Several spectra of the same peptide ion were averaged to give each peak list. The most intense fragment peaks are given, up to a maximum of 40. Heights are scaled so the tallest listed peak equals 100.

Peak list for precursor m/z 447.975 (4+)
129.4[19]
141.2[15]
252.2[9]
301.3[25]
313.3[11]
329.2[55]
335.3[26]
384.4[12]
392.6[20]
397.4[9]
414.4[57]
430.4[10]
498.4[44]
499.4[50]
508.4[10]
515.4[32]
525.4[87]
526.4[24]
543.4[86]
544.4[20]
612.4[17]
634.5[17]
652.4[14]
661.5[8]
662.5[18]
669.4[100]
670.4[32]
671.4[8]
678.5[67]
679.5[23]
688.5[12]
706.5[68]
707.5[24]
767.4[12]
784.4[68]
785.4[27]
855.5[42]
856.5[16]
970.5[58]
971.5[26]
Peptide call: RTALTYIDADGNWHR 0.99
Bonds covered: 9 of 14
Explained peaks: 498.4 is y(3); 612.4 is y(4); 669.4 is y(5); 335.3 is y(5)++; 784.4 is y(6); 855.5 is y(7); 970.5 is y(8); 329.2 is b(3); 543.4 is b(5); 706.5 is b(6); 652.4 is y(5)-NH3; 767.4 is y(6)-NH3; 525.4 is b(5)-H2O; 688.5 is b(6)-H2O; 301.3 is a(3); 414.4 is a(4); 515.4 is a(5); 678.5 is a(6); 544.4 is b(5) isotope; 670.4 is y(5) isotope; 707.5 is b(6) isotope; 785.4 is y(6) isotope; 856.5 is y(7) isotope; 971.5 is y(8) isotope

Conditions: Species: Zea mays. Dissociation method: HCD. Fragment tolerance: 0.5 m/z.